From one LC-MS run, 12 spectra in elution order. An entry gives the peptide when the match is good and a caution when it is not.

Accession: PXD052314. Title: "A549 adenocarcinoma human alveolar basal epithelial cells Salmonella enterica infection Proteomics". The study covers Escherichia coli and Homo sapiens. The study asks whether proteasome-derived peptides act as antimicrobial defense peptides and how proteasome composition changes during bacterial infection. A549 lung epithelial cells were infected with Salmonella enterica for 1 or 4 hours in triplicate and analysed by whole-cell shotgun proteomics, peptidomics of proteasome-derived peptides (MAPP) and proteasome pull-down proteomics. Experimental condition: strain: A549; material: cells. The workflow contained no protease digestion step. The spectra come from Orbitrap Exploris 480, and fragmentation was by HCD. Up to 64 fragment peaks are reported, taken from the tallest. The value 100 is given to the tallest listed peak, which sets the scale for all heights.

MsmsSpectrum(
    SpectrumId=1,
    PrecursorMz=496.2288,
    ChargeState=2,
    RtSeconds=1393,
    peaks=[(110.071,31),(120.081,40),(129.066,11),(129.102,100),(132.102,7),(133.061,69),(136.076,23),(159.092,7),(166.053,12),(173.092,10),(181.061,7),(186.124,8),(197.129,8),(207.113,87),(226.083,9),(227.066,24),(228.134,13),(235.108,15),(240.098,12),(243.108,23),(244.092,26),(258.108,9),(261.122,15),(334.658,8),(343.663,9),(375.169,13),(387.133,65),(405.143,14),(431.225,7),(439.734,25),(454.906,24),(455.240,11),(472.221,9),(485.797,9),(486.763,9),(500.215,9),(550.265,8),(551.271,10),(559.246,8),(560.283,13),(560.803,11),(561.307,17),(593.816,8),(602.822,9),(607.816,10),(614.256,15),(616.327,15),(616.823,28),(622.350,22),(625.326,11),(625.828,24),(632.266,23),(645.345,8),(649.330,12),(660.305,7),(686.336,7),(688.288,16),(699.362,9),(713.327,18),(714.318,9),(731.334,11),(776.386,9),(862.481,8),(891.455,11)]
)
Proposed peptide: EQM[Oxidation]LNVQN (probable)
Formula: C39H66N12O16S; Bond coverage: 5 of 7; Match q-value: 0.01; Order not shown by the fragments: E1-Q2, L4-N5
Peak labels: 133.061 [y1] | 240.098 [b2-H2O] | 243.108 [y2-H2O] | 244.092 [y2-NH3] | 258.108 [b2] | 261.122 [y2] | 375.169 [int M[Oxidation]LN] | 387.133 [b3-H2O] | 405.143 [b3] | 500.215 [b4-H2O] | 614.256 [b5-H2O] | 632.266 [b5] | 713.327 [b6-H2O] | 714.318 [b6-NH3] | 731.334 [b6]

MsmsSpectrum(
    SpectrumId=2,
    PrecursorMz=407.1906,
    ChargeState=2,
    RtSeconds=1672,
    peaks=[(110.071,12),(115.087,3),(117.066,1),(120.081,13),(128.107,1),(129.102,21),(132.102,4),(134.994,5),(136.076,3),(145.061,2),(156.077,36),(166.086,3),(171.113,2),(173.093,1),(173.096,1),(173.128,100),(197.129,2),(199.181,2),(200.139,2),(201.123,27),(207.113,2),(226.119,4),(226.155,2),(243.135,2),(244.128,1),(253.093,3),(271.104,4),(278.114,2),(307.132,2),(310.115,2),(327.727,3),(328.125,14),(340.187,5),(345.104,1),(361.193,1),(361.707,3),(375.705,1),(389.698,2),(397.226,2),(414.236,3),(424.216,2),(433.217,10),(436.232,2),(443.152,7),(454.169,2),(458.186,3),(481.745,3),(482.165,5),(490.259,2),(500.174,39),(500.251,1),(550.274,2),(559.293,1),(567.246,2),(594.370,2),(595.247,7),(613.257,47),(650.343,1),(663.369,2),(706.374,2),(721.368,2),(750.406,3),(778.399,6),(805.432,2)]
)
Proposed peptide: SLLGDGDH (confident)
Formula: C33H52N10O14; Bond coverage: 6 of 7; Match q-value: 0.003; Protein's organism: Homo sapiens; Order not shown by the fragments: S1-L2
Peak labels: 110.071 [H immonium] | 156.077 [y1] | 171.113 [int LG] | 173.128 [a2] | 201.123 [b2] | 253.093 [y2-H2O] | 271.104 [y2] | 307.132 [y6++] | 310.115 [y3-H2O] | 328.125 [y3] | 345.104 [int GDGD] | 443.152 [y4] | 482.165 [y5-H2O] | 500.174 [y5] | 595.247 [y6-H2O] | 613.257 [y6]

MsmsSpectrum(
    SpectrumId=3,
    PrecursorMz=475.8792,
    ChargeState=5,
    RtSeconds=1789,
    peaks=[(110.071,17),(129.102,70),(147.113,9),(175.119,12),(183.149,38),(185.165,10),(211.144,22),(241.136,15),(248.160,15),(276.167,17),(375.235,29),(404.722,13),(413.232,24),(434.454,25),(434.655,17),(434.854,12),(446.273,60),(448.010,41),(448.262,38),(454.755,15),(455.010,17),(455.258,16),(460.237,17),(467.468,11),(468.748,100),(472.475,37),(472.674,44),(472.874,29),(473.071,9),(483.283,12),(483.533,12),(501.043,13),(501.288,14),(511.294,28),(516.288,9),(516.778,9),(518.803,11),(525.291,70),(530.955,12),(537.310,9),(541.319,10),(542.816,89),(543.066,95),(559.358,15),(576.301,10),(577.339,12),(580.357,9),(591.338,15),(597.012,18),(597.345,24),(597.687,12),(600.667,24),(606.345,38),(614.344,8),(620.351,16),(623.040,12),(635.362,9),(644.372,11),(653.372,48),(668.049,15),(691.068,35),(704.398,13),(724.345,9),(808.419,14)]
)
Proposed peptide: GRSAHQVARYRPRAPIIAVTR (probable)
Formula: C103H175N39O26; Bond coverage: 7 of 20; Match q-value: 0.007; Protein's organism: Homo sapiens; Order not shown by the fragments: G1-H5, V7-I16
Peak labels: 110.071 [H immonium] | 175.119 [y1] | 276.167 [y2] | 375.235 [y3] | 446.273 [y4] | 472.475 [p-NH3^5] | 472.674 [p-NH3^5 isotope] | 472.874 [p-NH3^5 2nd isotope] | 473.071 [p-NH3^5 3rd isotope] | 559.358 [y5] | 580.357 [y15+++] | 606.345 [b16+++] | 623.040 [y16+++]

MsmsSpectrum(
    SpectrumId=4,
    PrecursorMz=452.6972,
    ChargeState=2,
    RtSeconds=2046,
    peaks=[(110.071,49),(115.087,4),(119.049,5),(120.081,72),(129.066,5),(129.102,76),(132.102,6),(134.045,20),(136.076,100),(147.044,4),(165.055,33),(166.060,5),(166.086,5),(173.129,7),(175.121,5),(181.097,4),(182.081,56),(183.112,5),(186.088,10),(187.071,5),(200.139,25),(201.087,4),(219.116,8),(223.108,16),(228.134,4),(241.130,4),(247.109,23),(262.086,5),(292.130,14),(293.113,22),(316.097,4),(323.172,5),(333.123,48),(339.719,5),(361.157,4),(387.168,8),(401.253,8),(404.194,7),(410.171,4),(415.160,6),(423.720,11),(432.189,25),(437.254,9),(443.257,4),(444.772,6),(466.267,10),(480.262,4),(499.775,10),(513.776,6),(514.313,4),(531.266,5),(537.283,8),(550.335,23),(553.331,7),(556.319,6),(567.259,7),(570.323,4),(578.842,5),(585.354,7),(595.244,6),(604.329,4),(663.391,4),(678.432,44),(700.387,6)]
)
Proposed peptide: unidentified

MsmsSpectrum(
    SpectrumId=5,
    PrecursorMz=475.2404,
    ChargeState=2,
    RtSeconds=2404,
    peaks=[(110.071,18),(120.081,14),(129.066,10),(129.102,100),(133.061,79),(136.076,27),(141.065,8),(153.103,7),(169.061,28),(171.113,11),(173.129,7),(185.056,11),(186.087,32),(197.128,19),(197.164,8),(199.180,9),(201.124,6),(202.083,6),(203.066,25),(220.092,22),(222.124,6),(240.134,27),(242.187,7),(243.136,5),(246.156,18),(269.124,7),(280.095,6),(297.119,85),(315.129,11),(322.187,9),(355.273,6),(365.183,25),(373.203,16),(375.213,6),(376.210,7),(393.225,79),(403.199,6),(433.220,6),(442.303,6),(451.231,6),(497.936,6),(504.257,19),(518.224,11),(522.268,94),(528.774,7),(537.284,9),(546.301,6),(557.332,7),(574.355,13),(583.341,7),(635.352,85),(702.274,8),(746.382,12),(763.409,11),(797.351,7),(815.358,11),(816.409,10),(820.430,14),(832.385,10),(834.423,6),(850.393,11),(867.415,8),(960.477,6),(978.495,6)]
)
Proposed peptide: EGQLEFRA (confident)
Formula: C41H64N12O14; Bond coverage: 6 of 7; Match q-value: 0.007; Order not shown by the fragments: R7-A8
Peak labels: 120.081 [F immonium] | 169.061 [b2-H2O] | 186.087 [int GQ] | 243.136 [int LE] | 246.156 [y2] | 297.119 [b3-H2O] | 315.129 [b3] | 373.203 [y6-H2O++] | 375.213 [y3-H2O] | 393.225 [y3] | 433.220 [int EFR] | 504.257 [y4-H2O] | 522.268 [y4] | 546.301 [int LEFR] | 635.352 [y5] | 746.382 [y6-NH3] | 763.409 [y6] | 820.430 [y7]

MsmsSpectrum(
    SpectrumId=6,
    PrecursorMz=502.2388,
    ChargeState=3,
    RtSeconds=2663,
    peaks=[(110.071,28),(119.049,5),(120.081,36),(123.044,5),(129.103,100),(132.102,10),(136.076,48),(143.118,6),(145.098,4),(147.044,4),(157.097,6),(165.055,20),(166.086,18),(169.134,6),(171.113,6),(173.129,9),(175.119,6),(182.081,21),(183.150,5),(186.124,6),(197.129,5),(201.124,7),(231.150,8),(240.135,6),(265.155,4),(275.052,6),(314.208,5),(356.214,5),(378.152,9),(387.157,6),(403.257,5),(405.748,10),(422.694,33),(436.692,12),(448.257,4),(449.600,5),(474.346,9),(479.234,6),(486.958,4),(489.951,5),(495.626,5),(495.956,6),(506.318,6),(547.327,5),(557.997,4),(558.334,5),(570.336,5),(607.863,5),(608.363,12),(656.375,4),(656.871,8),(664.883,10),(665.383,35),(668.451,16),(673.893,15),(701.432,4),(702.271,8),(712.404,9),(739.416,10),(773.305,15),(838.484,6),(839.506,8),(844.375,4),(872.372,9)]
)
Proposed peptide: none found

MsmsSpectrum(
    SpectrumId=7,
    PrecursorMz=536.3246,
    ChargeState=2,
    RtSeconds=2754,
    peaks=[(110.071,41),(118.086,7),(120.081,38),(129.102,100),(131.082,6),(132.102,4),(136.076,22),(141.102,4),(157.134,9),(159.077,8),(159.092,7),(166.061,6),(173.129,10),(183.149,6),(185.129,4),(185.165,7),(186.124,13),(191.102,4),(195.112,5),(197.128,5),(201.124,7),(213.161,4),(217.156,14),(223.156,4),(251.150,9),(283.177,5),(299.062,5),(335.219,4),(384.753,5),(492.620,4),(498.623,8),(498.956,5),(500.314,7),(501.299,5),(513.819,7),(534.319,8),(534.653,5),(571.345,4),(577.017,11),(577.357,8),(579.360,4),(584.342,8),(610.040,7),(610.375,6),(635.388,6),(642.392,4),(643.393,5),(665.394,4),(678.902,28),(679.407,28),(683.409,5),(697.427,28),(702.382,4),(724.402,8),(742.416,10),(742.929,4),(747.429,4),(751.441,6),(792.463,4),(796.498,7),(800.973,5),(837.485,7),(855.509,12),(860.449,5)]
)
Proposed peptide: KGLNVETLVV (likely); or KGVVESAALVV (unlikely)
More than one peptide fits the precursor and some of the fragments.
Peak labels for the first candidate: 118.086 [y1] | 186.124 [b2] | 217.156 [y2] | 724.402 [b7-H2O] | 742.416 [b7] | 837.485 [b8-H2O] | 855.509 [b8]

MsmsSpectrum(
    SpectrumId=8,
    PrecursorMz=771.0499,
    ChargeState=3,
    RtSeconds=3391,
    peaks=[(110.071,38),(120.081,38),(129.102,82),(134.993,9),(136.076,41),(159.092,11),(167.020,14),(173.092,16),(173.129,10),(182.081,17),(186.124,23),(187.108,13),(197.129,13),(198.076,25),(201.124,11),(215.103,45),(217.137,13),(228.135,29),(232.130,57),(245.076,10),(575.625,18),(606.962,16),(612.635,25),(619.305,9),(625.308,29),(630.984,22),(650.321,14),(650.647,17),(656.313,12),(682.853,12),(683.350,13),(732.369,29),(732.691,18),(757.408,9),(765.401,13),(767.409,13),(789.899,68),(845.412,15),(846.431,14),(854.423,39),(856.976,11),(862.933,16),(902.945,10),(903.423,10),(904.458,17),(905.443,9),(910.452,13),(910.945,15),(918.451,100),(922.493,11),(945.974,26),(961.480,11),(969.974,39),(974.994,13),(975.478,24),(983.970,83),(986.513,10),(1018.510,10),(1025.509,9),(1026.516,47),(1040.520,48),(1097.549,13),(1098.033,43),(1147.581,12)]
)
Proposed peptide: AAVFRGRMSMKEVDEQMLNV (probable)
Formula: C97H163N29O30S3; Bond coverage: 6 of 19; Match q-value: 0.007; Order not shown by the fragments: A1-E12, V13-D14, N19-V20
Peak labels: 120.081 [F immonium] | 215.103 [y2-NH3] | 232.130 [y2] | 682.853 [b12++] | 683.350 [b12++ isotope] | 789.899 [b14++] | 845.412 [b15-H2O++] | 854.423 [b15++] | 918.451 [b16++] | 983.970 [b17++] | 1040.520 [b18++]

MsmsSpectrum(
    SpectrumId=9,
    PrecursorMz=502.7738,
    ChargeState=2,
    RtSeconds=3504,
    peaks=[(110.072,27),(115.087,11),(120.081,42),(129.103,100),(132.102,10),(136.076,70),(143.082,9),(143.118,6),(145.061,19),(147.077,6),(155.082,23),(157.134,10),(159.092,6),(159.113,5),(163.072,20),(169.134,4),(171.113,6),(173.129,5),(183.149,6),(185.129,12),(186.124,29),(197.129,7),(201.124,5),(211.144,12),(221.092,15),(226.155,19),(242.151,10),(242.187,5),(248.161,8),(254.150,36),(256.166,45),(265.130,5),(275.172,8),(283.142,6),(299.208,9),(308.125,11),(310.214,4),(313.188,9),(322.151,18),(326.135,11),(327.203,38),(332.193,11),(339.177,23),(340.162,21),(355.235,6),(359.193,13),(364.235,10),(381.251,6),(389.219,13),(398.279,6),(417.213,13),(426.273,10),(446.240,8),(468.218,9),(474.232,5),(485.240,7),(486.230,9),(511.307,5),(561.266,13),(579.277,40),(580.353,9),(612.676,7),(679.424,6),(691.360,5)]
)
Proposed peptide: AALAVPGVYGS (confident)
Formula: C46H73N11O14; Bond coverage: 7 of 10; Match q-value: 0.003; Protein's organism: Homo sapiens; Order not shown by the fragments: P6-G7, G10-S11
Peak labels: 115.087 [a2] | 136.076 [Y immonium] | 143.082 [b2] | 145.061 [y2-H2O] | 163.072 [y2] | 254.150 [int VPG] | 256.166 [b3] | 299.208 [a4] | 308.125 [y3-H2O] | 326.135 [y3] | 327.203 [b4] | 355.235 [int ALAV] | 381.251 [int LAVP] | 398.279 [a5] | 417.213 [int PGVY] | 426.273 [b5] | 474.232 [int PGVYG] | 561.266 [y6-H2O] | 579.277 [y6] | 580.353 [b7]

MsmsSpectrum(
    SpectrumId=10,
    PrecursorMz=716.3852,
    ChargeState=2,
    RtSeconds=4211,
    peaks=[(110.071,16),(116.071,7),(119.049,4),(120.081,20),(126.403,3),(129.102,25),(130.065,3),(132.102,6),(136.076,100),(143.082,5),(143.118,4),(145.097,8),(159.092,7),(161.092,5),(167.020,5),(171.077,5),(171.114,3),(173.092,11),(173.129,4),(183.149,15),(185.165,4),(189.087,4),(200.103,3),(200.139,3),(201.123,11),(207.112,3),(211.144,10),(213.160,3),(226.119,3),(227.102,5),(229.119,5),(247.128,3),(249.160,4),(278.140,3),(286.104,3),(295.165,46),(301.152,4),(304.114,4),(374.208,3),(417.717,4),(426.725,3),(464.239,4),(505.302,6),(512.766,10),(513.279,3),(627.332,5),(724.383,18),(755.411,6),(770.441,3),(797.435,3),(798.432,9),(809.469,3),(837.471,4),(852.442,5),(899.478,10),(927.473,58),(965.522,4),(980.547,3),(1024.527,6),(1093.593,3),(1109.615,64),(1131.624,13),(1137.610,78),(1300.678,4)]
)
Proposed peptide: TAQPRLMEPIYL (probable)
Formula: C65H106N16O18S; Bond coverage: 7 of 11; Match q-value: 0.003; Protein's organism: Homo sapiens; Order not shown by the fragments: T1-A2, P4-M7
Peak labels: 132.102 [y1] | 136.076 [Y immonium] | 145.097 [a2] | 173.092 [b2] | 183.149 [int PI-CO] | 200.103 [int AQ] | 211.144 [int PI] | 226.119 [int QP] | 227.102 [int EP] | 295.165 [y2] | 301.152 [b3] | 374.208 [int PIY] | 464.239 [b8++] | 505.302 [y4] | 512.766 [b9++] | 627.332 [int PRLME] | 724.383 [int PRLMEP] | 798.432 [b7] | 899.478 [a8] | 927.473 [b8] | 1024.527 [b9] | 1109.615 [a10] | 1131.624 [y9] | 1137.610 [b10] | 1300.678 [b11]

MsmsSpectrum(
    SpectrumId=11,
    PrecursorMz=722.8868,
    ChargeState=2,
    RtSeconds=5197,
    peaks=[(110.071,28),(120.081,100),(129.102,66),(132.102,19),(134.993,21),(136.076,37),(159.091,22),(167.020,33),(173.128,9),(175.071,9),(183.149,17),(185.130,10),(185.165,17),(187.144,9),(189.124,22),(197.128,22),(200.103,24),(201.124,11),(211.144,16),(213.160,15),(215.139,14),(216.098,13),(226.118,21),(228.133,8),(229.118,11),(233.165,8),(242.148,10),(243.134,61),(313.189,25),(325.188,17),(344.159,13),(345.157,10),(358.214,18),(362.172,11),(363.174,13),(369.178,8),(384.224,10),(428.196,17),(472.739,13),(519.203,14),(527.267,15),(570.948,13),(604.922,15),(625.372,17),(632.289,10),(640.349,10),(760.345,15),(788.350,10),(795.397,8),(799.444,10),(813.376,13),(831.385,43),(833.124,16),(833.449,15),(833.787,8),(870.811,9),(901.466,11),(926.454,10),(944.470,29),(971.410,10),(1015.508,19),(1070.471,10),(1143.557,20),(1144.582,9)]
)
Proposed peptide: SSSQELGAALAQLVA (confident)
Formula: C61H105N17O23; Bond coverage: 9 of 14; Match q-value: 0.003; Protein's organism: Homo sapiens; Order not shown by the fragments: S3-E5, G7-A8, V14-A15
Peak labels: 175.071 [b2] | 189.124 [y2] | 519.203 [b5] | 632.289 [b6] | 760.345 [b8] | 813.376 [b9-H2O] | 831.385 [b9] | 926.454 [b10-H2O] | 944.470 [b10] | 1015.508 [b11] | 1143.557 [b12]

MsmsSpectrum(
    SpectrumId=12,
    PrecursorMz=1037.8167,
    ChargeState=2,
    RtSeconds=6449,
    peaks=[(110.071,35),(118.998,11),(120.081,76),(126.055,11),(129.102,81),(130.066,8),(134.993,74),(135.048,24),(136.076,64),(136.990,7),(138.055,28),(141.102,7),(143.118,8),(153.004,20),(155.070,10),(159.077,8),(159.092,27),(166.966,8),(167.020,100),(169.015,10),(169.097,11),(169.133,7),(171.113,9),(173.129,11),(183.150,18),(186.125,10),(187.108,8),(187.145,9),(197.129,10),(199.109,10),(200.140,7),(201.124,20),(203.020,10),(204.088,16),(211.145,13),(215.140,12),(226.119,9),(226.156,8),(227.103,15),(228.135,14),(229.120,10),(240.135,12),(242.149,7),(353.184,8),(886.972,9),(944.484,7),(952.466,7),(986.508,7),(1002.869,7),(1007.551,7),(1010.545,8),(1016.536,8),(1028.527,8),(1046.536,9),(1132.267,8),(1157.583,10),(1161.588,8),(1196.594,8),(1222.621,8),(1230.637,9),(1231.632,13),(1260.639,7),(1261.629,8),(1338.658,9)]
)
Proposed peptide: unassigned